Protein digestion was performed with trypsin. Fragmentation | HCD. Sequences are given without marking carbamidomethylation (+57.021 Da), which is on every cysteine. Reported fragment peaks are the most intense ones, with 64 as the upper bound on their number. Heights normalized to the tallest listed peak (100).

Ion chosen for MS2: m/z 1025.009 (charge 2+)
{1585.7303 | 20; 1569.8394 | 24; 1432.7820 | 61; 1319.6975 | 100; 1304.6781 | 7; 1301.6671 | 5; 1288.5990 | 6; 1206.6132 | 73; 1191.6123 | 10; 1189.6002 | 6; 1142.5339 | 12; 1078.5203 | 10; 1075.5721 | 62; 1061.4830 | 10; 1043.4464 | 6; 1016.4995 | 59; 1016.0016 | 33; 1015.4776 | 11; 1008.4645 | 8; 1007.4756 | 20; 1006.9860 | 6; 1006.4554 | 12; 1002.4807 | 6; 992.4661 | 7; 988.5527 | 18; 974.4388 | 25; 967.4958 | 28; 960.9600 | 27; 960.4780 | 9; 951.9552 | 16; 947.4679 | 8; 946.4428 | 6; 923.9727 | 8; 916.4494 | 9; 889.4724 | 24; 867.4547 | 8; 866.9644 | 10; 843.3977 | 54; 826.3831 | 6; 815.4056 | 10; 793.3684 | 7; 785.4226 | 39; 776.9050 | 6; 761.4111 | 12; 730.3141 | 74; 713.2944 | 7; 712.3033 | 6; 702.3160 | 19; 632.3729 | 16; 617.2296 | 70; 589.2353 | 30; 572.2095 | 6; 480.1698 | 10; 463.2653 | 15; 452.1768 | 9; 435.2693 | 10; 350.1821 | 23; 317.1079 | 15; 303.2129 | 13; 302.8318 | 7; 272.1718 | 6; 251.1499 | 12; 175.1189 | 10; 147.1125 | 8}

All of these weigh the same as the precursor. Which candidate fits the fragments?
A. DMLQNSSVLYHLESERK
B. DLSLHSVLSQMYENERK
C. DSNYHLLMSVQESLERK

DSNYHLLMSVQESLERK, candidate C.

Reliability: near certain
Ions assigned: [(147.1125, "y(1)"), (303.2129, "y(2)"), (632.3729, "y(5)"), (761.4111, "y(6)"), (889.4724, "y(7)"), (1075.5721, "y(9)"), (1206.6132, "y(10)"), (1319.6975, "y(11)"), (1432.7820, "y(12)"), (1569.8394, "y(13)"), (785.4226, "y(13) 2+"), (923.9727, "y(15) 2+"), (967.4958, "y(16) 2+"), (317.1079, "b(3)"), (480.1698, "b(4)"), (617.2296, "b(5)"), (730.3141, "b(6)"), (843.3977, "b(7)"), (974.4388, "b(8)"), (1288.5990, "b(11)"), (951.9552, "b(16) 2+"), (776.9050, "y(13)-NH3 2+"), (712.3033, "b(6)-H2O"), (713.2944, "b(6)-NH3"), (1142.5339, "b(10)-H2O"), (452.1768, "a(4)"), (589.2353, "a(5)"), (702.3160, "a(6)"), (815.4056, "a(7)"), (946.4428, "a(8)"), (1016.0016, "prec-H2O 2+"), (1016.4995, "prec-NH3 2+"), (251.1499, "HL internal")]